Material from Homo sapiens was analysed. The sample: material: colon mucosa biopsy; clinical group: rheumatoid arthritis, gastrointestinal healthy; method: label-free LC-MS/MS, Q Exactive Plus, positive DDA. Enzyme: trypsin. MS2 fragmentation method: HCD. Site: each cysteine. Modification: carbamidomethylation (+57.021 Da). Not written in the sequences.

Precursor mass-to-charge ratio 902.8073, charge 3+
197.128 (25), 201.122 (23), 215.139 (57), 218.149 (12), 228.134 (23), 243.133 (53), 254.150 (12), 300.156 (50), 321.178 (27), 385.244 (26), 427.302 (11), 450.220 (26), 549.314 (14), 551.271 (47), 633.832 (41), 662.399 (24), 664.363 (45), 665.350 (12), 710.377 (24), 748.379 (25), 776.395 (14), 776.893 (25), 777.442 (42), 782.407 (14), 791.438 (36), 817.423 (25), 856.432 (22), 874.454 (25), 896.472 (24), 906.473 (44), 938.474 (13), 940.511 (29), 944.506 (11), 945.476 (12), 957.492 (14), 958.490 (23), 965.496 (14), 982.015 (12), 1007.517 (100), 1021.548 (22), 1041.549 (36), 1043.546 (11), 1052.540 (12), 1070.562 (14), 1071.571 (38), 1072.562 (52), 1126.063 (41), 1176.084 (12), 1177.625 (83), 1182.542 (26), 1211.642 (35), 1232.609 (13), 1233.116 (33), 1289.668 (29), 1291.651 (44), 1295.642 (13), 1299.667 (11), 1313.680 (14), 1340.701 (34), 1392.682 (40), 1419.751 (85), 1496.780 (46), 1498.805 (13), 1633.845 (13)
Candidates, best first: {"KLNVSSDTVQHGVEGLTYLLTESSK selected as M+1": 0.90}
Modifications: none | Molecular formula: C117H193N31O42 | Backbone bonds with an ion: 16 of 24 | Protein match: COMM domain-containing protein 2 (COMMD2, Q86X83) | Location: 50-74 | Organism: Homo sapiens | Neutral mass: 2705.400 Da (M+1 peak) | Order taken from the database: K1-L2, N3-V4, S5-V9, S23-K25
Matched peaks:
| m/z | ion |
|---|---|
| 300.156 | internal-EGL |
| 321.178 | y3 |
| 450.220 | y4 |
| 551.271 | y5 |
| 633.832 | b12(2+) |
| 664.363 | y6 |
| 776.395 | b15(2+) |
| 776.893 | b15(2+) 13C |
| 777.442 | y7 |
| 817.423 | y15(2+) |
| 874.454 | b17-H2O(2+) |
| 896.472 | precursor-H2O(3+) |
| 940.511 | y8 |
| 944.506 | b9 |
| 1021.548 | b19(2+) |
| 1041.549 | y9 |
| 1072.562 | b10 |
| 1126.063 | y21(2+) |
| 1211.642 | y11 |
| 1232.609 | y23(2+) |
| 1233.116 | y23(2+) 13C |
| 1340.701 | y12 |
| 1496.780 | y14 |
| 1633.845 | y15 |